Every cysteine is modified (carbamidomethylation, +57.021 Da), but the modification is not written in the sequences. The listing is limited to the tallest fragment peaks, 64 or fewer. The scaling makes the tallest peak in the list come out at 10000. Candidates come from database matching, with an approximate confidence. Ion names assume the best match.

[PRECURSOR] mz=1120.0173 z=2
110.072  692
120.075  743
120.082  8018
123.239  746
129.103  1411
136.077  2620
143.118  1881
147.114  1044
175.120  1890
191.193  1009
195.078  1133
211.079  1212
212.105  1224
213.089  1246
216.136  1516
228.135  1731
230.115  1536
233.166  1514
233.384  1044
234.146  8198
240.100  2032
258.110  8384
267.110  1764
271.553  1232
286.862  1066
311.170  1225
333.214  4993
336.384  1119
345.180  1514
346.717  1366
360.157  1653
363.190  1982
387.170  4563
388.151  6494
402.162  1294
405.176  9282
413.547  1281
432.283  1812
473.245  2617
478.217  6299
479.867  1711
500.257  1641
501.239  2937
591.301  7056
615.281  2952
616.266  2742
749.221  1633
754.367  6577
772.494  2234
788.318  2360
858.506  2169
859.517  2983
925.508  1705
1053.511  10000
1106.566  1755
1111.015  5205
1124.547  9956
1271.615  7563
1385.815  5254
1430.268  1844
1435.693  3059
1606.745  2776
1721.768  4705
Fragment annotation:
ion	m/z
F immonium	120.08
y1-H2O	129.10
Y immonium	136.08
y1	147.11
y2-H2O	216.14
a2	230.12
y2	234.15
b2-H2O	240.10
b2	258.11
y3-H2O	345.18
y3	363.19
b3-H2O	387.17
b3-NH3	388.15
b3	405.18
y4	478.22
b4-H2O	500.26
b4-NH3	501.24
y5	591.30
b5-H2O	615.28
b5-NH3	616.27
y6	754.37
b7-NH3	788.32
y9	1053.51
precursor-H2O(2+)	1111.02
y10	1124.55
y11	1271.62
y14	1606.75
y15	1721.77
Peptide call: QEFLDGDYFAGELYLDESK (confidence 0.99)
Mods: none
Molecular formula: C102H143N21O36
Precursor mass error: +8.7 ppm
Intensity explained: 68%
Bonds covered: 13 of 18
Taxon: Homo sapiens
Measured neutral mass: 2238.020 Da
Order not shown by the fragments: Q1-E2, G6-Y8, G11-L13

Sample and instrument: The sample is from Homo sapiens. These are HCD spectra.